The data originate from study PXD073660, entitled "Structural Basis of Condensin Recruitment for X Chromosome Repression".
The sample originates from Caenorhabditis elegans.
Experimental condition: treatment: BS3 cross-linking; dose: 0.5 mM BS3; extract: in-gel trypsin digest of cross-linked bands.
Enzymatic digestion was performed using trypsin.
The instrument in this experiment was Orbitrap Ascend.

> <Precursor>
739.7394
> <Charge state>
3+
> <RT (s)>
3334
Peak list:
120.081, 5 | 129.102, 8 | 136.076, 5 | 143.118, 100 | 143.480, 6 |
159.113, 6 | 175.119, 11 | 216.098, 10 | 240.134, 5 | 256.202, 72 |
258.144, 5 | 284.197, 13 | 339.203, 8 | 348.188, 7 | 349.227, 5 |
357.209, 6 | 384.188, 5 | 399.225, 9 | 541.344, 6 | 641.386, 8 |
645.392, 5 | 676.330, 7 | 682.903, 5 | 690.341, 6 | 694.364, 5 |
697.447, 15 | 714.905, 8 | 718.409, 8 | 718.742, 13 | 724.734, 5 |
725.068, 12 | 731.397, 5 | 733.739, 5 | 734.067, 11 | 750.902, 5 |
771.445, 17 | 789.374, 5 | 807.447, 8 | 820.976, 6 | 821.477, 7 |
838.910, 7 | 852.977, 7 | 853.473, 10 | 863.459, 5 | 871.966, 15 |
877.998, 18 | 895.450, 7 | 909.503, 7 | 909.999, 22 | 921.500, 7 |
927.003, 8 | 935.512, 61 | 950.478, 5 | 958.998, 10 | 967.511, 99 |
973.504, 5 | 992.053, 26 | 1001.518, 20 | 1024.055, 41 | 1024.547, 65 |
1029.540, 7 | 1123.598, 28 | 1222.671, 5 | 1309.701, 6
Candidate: (cam)-ILDNYLM(ox)LEVKDRPVIGR (80%)
Neutral mass: 2216.196 Da
Fragment annotation:
y1	175.119
y5	541.344
y6	697.447
y6^2+	349.227
y11^2+	641.386
y12^2+	714.905
y13^2+	771.445
y14^2+	852.977
y15^2+	909.999
y16^2+	967.511
y17^2+	1024.055
b2	284.197
b3	399.225
b5	676.330
y12-CH4SO^2+	682.903
y14-CH4SO^2+	820.976
y15-CH4SO^2+	877.998
y16-CH4SO^2+	935.512
y16-NH3^2+	958.998
y17-CH4SO^2+	992.053
b11-H2O^2+	694.364
a1	143.118
a2	256.202
prec-CH4SO^3+	718.409
prec-H2O^3+	733.739
prec-NH3^3+	734.067
immonium Y	136.076
prec-CH4SO^3+ 13C	718.742
y14-CH4SO^2+ 13C	821.477
y14^2+ 13C	853.473